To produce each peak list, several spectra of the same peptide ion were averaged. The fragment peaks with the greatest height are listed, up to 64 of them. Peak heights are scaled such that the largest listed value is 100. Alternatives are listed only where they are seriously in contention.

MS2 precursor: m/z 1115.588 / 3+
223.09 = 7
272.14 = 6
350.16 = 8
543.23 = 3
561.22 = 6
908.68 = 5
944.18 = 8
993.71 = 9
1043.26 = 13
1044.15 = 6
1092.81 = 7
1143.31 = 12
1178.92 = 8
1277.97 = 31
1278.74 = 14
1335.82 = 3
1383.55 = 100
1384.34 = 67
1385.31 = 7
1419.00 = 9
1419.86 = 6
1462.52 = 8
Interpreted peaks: 908.68 is y18^2; 944.18 is y19^2 +A; 993.71 is y20^2 +V; 1043.26 is y21^2 +V; 1092.81 is y22^2 +V; 1143.31 is y23^2 +T; 1178.92 is y24^2 +A; 1277.97 is y26^2 +PT; 1383.55 is y28^2 +PN[Deamidated]; 1419.00 is y29^2 +A; 1462.52 is y30^2 +S; 350.16 is b3 +SYV; 561.22 is b6-H2O; 223.09 is a2
Leading candidate: SYVASAPN[Deamidated]PTATVVVAGTEVGVRPSPVVAAFSSR (very likely)
Modifications: deamidation on N8 | Monoisotopic mass: 3343.7412 Da | Residues the ladder does not order: S1-V3, P7-N8, P9-T10, G17-R34

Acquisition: The sample material stems from Zea mays. Ions fragmented via HCD. Low-resolution MS/MS; allow 0.5 m/z on fragment masses.